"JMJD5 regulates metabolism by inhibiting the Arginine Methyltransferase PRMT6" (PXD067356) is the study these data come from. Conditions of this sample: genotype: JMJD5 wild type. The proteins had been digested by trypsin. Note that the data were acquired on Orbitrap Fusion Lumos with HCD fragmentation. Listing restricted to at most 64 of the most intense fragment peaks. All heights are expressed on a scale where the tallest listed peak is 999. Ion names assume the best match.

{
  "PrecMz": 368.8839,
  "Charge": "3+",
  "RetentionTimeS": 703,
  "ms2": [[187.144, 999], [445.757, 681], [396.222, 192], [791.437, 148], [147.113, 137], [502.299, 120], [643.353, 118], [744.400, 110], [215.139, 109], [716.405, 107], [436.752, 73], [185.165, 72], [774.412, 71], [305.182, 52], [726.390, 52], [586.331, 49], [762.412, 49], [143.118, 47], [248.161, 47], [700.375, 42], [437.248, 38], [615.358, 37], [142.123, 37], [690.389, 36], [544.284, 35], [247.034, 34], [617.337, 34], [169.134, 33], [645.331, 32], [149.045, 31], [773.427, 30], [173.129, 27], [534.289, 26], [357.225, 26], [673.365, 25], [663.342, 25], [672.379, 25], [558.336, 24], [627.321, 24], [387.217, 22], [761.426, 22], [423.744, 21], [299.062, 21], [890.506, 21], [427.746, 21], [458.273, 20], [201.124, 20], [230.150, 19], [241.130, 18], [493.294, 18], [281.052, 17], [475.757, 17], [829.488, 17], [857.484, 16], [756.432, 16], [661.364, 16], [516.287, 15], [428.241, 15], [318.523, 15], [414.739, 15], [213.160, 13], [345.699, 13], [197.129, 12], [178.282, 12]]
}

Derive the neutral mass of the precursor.
The neutral mass is 1103.630 Da, from (m/z − 1.00728) × 3.

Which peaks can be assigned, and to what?
147.113 -> y1 +K, 248.161 -> y2 +T, 305.182 -> y3 +G, 534.289 -> y5 +TQ, 690.389 -> y6 +R, 345.699 -> y6++, 791.437 -> y7 +T, 396.222 -> y7++, 890.506 -> y8 +V, 445.757 -> y8++, 502.299 -> y9++ +L, 215.139 -> b2 +TL, 857.484 -> b8, 230.150 -> y2-H2O, 672.379 -> y6-H2O, 673.365 -> y6-NH3, 773.427 -> y7-H2O, 774.412 -> y7-NH3, 387.217 -> y7-H2O++, 436.752 -> y8-H2O++, 437.248 -> y8-NH3++, 493.294 -> y9-H2O++, 197.129 -> b2-H2O, 187.144 -> a2, 829.488 -> a8, 173.129 -> internal VT-CO, 185.165 -> internal LV-CO, 201.124 -> internal VT, 213.160 -> internal LV, 357.225 -> internal VTR, 458.273 -> internal VTRT

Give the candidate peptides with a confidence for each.
1. TLVTRTQGTK	very strong

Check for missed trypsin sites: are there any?
1, namely after R5.

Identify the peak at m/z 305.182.
Identity of m/z 305.182: y3 - the last 3 residues (GTK), charge 1+.